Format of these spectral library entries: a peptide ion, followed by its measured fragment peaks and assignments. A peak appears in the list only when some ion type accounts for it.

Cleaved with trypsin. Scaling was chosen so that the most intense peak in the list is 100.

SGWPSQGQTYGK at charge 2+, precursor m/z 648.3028
101.072 8 immonium Q
136.074 5 immonium Y
159.091 87 immonium W
204.134 6 y2
287.136 3 internal GQT
331.139 6 b3
367.199 4 y3
468.248 6 y4
498.231 4 internal PSQGQ
596.307 2 y5
653.325 13 y6
764.354 6 y7-NH3
781.387 10 y7
850.401 4 y8-H2O
868.417 26 y8
947.453 12 y9-H2O
965.470 100 y9
How sure: confident, 99%

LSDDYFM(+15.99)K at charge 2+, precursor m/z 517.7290
120.080 2 immonium F
129.102 100 y1-H2O
136.075 3 immonium Y
201.121 10 b2
230.148 4 y2-CH4SO
294.150 10 y2
318.093 3 internal SDD
377.219 3 y3-CH4SO
394.123 3 internal DDY
441.214 8 y3
481.156 2 internal SDDY
604.280 7 y4
655.308 5 y5-CH4SO
719.305 7 y5
770.336 16 y6-CH4SO
834.333 15 y6
857.368 29 y7-CH4SO
921.364 33 y7
How sure: confident, 99%

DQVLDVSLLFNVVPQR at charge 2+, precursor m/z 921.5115
101.071 4 immonium Q
120.081 20 immonium F
169.098 3 internal VS-H2O
175.120 16 y1
187.108 11 internal VS
201.123 6 internal SL
227.070 11 b2-NH3
229.120 5 internal LD
233.165 4 internal LF-CO
244.095 91 b2
261.160 6 internal LF
315.169 3 a3
328.187 9 internal VLD
343.161 44 b3
383.205 11 y3-NH3
400.231 100 y3
439.224 4 b4-NH3
456.248 9 b4
499.300 33 y4
571.274 10 b5
598.366 6 y5
670.331 8 b6
712.418 25 y6
757.365 11 b7
859.482 54 y7
972.563 42 y8
1085.653 26 y9
1172.682 91 y10
1271.747 30 y11
1386.775 52 y12
1499.855 40 y13
How sure: confident, 99%

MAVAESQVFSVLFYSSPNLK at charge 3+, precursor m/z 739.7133
104.053 14 immonium M
120.080 100 immonium F
136.075 50 immonium Y
147.113 14 y1
203.084 19 b2
212.104 15 internal PN
219.150 10 internal VF-CO
247.143 7 internal VF
302.152 11 b3
325.187 7 internal PNL
373.194 8 b4
471.288 44 y4
558.329 23 y5
645.362 39 y6
717.319 13 b7
808.421 66 y7
816.396 34 b8
955.490 69 y8
1032.470 13 b10-H2O
1068.573 29 y9
How sure: confident, 99%

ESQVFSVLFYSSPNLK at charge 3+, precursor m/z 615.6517
120.080 100 immonium F
129.102 59 y1-H2O
136.075 73 immonium Y
147.113 24 y1
189.087 20 a2
217.082 46 b2
327.129 12 b3-H2O
357.214 12 y3-NH3
374.241 76 y3
426.201 13 b4-H2O
471.292 41 y4
558.322 22 y5
645.359 59 y6
808.421 55 y7
955.492 36 y8
How sure: probable, 95%
Alternative assignments: ESQVFSVLFYSSPLNK, unlikely, 5%